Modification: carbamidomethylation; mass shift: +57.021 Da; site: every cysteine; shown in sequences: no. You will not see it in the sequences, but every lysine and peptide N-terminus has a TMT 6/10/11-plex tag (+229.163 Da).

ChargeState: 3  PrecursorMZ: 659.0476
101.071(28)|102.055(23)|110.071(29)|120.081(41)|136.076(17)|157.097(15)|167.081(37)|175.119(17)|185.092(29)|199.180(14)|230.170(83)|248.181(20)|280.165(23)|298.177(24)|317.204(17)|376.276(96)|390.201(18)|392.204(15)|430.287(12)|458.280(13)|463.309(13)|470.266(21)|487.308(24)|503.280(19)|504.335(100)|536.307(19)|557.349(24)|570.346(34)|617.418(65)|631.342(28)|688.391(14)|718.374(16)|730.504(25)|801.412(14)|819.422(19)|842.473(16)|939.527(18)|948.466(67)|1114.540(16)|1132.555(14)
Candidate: CIQSTEPSLLIQK (prob. 99%)
Chemical formula: C81[13C]8H153N19[15N]2O26S
Calculated monoisotopic mass: 1974.1225 Da
Intensity explained: 72%
Precursor neutral mass: 1974.121 Da
Residues whose order the peaks leave open: P7-S8
Peaks accounted for:
- Q immonium, 101.07
- E immonium, 102.06
- internal PS-CO, 157.10
- internal PS-H2O, 167.08
- internal PS, 185.09
- tag ion, 230.17
- internal PSL-H2O, 280.17
- internal PSL, 298.18
- y1, 376.28
- b1, 390.20
- y2-NH3, 487.31
- b2, 503.28
- y2, 504.34
- y8-NH3++, 570.35
- y3, 617.42
- b3, 631.34
- b4, 718.37
- y4, 730.50
- b5-H2O, 801.41
- b5, 819.42
- b6, 948.47
- b8-H2O, 1114.54
- b8, 1132.56

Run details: Sample organism: Canis lupus. Conditions of this sample: material: serum. Proteins were cut into peptides with trypsin. The instrument in this experiment was Q Exactive.